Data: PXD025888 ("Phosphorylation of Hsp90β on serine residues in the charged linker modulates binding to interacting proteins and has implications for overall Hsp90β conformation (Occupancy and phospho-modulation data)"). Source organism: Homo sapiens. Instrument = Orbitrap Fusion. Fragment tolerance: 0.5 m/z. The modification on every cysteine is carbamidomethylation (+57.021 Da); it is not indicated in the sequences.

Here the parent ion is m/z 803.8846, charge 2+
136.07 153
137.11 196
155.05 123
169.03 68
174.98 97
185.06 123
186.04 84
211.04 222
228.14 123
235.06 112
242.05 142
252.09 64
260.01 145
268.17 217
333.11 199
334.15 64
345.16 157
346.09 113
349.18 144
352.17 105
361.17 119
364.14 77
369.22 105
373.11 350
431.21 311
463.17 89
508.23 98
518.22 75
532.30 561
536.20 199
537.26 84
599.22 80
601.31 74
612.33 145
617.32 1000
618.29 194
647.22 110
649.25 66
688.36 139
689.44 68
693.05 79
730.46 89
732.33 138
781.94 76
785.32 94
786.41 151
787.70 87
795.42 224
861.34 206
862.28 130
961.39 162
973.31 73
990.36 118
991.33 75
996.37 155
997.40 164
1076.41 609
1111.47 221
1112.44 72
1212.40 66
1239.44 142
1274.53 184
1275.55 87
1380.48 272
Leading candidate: FGQYNK[Label:13C(6)15N(2)]EDPTSFR[Label:13C(6)15N(4)] (high)
Molecular formula: C59[13C]12H101N13[15N]6O23 | Error: +0.3 ppm | Matched intensity: 35% | Bond coverage: 9 of 12 | From protein: Protein transport protein Sec23B (SEC23B, Q15437) | Protein positions: 559-571 | Observed mass: 1605.755 Da | Order taken from the database: G2-Q3, P9-S11
Peaks accounted for:
* 617.32 = y5
* 431.21 = y7++
* 1111.47 = y9
* 861.34 = y7
* 333.11 = b3
* 618.29 = y5 M+1
* 1274.53 = y10
* 997.40 = y8
* 136.07 = imm(Y)
* 732.33 = y6
* 862.28 = y7 M+1
* 185.06 = y1
* 990.36 = b8
* 730.46 = y12++
* 1275.55 = b11
* 599.22 = y5-H2O
* 991.33 = b8 M+1
* 973.31 = b8-NH3
* 1112.44 = y9 M+1